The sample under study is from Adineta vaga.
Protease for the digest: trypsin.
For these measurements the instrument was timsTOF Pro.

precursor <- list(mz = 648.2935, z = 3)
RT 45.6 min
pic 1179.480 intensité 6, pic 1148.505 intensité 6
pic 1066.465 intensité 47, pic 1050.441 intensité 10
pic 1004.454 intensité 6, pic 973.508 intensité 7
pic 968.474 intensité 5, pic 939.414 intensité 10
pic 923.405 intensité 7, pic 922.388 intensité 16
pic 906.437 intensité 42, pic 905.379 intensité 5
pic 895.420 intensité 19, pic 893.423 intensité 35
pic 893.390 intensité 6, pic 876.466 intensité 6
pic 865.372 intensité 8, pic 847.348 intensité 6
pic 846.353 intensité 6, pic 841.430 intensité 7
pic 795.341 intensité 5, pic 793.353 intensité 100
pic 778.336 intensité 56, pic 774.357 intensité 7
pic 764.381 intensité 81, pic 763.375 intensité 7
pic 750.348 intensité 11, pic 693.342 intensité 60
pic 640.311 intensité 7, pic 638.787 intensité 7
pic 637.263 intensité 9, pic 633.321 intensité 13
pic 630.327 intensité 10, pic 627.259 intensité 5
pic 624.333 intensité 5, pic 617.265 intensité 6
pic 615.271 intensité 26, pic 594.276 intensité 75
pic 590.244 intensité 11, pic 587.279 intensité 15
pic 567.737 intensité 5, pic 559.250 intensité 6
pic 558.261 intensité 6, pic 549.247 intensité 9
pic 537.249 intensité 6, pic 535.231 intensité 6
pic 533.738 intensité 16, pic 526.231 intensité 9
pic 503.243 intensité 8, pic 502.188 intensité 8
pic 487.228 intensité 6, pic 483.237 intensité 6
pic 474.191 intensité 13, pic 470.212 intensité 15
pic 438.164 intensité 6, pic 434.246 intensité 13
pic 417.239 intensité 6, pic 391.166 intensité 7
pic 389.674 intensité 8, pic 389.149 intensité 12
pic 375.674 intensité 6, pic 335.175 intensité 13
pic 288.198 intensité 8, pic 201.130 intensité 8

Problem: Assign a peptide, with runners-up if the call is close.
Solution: GFC(cam)HLYSGQEAVC(cam)VGMK
Posterior probability: 0.99
Other possibilities: none in contention

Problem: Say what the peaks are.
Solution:
335.18	y3+
389.67	b6++
434.25	y4+
474.19	a4+
502.19	b4+
587.28	a5+
590.24	b10++
594.28	y5+
615.27	b5+
693.34	y6+
764.38	y7+
778.34	b6+
847.35	b7-H2O+
865.37	b7+
893.42	y8+
922.39	b8+
1004.45	y9-NH3+
1050.44	b9+
1148.51	y11-NH3+
1179.48	b10+